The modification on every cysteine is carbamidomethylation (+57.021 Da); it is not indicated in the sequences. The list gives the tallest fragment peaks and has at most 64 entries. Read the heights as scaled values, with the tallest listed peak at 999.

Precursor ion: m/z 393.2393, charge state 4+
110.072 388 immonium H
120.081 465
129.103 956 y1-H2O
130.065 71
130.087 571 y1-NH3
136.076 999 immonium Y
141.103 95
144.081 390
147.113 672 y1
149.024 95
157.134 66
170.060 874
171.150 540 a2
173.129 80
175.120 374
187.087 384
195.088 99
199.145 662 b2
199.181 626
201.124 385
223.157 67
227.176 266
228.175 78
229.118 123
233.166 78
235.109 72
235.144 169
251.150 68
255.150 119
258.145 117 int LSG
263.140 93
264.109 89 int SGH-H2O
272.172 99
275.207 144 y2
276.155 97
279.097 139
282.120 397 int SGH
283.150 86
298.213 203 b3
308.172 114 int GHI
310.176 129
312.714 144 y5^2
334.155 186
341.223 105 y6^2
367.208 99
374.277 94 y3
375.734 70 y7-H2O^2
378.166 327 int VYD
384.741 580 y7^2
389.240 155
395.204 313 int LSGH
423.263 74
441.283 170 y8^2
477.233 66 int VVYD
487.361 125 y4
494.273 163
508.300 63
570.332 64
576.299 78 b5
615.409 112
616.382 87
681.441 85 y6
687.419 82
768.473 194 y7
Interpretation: VVVYDLLSGHIVKK
ID confidence: secure, 99%
Runners-up: none close
Modified residues: none
Molecular formula: C74H124N18O19
Mass error: -0.6 ppm
Bonds covered: 11 of 13
Protein match: DDB1- and CUL4-associated factor 11 (DCAF11, Q8TEB1)
Location: 465-478
Observed mass: 1568.928 Da

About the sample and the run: Source species: Homo sapiens. Sample details: material: liver tissue; method: LC-MS/MS, Q Exactive HF. Peptides were generated by digestion with trypsin. The technique used to fragment the peptides was HCD.